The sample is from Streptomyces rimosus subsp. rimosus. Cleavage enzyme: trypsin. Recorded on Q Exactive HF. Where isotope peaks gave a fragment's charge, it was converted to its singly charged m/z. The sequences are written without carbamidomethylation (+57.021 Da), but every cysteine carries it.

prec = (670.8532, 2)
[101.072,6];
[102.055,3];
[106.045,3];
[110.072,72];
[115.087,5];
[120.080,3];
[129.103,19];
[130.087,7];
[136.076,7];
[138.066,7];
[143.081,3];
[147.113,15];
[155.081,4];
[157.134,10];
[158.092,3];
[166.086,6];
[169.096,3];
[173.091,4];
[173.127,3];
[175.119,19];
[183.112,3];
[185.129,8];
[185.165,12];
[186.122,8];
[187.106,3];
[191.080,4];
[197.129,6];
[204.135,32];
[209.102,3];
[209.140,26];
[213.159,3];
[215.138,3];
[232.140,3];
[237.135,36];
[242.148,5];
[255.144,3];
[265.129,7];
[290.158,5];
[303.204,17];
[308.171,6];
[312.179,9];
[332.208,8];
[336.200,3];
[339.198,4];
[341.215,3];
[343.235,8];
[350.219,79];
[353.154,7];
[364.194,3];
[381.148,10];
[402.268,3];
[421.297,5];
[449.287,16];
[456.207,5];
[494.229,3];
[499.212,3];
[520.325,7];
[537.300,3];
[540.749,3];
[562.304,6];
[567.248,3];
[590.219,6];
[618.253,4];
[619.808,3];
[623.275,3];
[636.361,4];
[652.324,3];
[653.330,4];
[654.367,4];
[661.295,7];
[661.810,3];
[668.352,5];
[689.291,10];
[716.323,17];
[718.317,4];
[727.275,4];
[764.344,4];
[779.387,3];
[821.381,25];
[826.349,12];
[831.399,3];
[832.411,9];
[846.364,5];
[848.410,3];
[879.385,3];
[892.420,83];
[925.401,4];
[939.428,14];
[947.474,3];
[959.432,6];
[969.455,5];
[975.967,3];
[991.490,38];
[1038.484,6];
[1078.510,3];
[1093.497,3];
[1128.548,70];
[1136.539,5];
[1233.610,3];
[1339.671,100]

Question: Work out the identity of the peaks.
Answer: [(110.072, "immonium H"), (129.103, "y1-H2O+"), (130.087, "y1-NH3+"), (147.113, "y1+"), (185.165, "a2+"), (186.122, "y2-H2O+"), (187.106, "y2-NH3+"), (204.135, "y2+"), (209.140, "internal VH-CO"), (213.159, "b2+"), (237.135, "internal VH"), (303.204, "y3+"), (308.171, "internal HVA"), (332.208, "b3-H2O+"), (350.219, "b3+"), (402.268, "y4+"), (449.287, "b4+"), (520.325, "b5+"), (562.304, "y5+"), (821.381, "y8+"), (892.420, "y9+"), (939.428, "b9+"), (991.490, "y10+"), (1128.548, "y11+")]

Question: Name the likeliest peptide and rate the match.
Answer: LVHVAGSDCVVGK
Reliability: 99%
Alternatives: nothing close

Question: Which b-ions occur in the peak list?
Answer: b2, b3, b4, b5 and b9.

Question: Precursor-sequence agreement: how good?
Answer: Compared with the calculated m/z (670.8532), the error amounts to 0.0 ppm.